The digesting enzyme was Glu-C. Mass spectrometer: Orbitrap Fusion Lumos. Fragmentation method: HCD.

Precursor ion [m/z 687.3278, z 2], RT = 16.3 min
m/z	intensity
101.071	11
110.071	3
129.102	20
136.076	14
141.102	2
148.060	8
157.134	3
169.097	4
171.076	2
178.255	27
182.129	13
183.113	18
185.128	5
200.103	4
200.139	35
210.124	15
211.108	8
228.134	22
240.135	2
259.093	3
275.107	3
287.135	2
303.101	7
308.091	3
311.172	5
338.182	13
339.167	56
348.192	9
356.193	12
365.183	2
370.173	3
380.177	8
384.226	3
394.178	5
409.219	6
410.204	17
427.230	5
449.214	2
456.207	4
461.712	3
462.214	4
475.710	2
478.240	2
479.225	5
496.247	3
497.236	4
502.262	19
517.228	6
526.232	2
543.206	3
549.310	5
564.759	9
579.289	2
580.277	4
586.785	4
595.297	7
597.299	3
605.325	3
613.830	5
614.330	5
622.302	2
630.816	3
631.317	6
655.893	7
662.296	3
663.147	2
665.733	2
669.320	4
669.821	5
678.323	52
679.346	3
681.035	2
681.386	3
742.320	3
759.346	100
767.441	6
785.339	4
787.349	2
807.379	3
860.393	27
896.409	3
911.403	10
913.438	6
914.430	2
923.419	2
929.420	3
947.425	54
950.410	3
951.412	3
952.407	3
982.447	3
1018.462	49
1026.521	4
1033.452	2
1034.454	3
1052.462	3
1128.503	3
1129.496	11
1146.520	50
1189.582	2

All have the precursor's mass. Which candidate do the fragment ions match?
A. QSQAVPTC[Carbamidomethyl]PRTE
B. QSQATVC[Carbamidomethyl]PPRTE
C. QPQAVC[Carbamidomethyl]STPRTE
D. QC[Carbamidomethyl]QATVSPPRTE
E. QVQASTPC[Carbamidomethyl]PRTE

QVQASTPC[Carbamidomethyl]PRTE (E).

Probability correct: 0.99
Ion assignments: 148.060 y1; 502.262 y4; 662.296 y5; 759.346 y6; 380.177 y6^2; 860.393 y7; 947.425 y8; 1018.462 y9; 1146.520 y10; 228.134 b2; 356.193 b3; 427.230 b4; 742.320 y6-17; 929.420 y8-18; 1128.503 y10-18; 1129.496 y10-17; 564.759 y10-18^2; 210.124 b2-18; 211.108 b2-17; 338.182 b3-18; 339.167 b3-17; 409.219 b4-18; 410.204 b4-17; 496.247 b5-18; 497.236 b5-17; 597.299 b6-18; 101.071 a1; 200.139 a2; 678.323 p-18^2; 200.103 int QA; 287.135 int QAS